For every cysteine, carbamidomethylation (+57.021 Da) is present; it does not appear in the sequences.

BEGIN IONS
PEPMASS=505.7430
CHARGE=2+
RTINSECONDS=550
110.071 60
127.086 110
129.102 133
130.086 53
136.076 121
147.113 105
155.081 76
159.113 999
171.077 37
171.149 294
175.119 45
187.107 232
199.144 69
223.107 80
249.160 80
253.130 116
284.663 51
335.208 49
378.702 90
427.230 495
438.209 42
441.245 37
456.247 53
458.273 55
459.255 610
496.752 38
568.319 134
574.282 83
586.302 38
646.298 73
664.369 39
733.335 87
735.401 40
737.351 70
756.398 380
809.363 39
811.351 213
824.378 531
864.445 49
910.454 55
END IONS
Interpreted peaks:
147.113 → y1 +K
459.255 → y5
574.282 → y6 +D
737.351 → y7 +Y
824.378 → y8 +S
187.107 → b2 +SV
129.102 → y1-H2O
130.086 → y1-NH3
441.245 → y5-H2O
159.113 → a2
127.086 → int(PG-CO)
155.081 → int(PG)
136.076 → immonium Y
Top candidate: SVSYDPGSAK (confidence 99%)
Formula: C43H67N11O17 | Calculated mass: 1009.4716 Da | Precursor mass error: -0.2 ppm | Cleavages seen: 5 of 9 | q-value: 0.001 | Source protein: Carbonic anhydrase 3 (Ca3, P14141) | Location: 48-57

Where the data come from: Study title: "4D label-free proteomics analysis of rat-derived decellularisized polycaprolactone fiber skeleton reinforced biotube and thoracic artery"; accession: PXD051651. The sample was sourced from Rattus norvegicus. Conditions of this sample: material: decellularized polycaprolactone fiber reinforced biotube. The peptides result from digestion with trypsin. Precursors were fragmented using HCD; instrument: Orbitrap Fusion.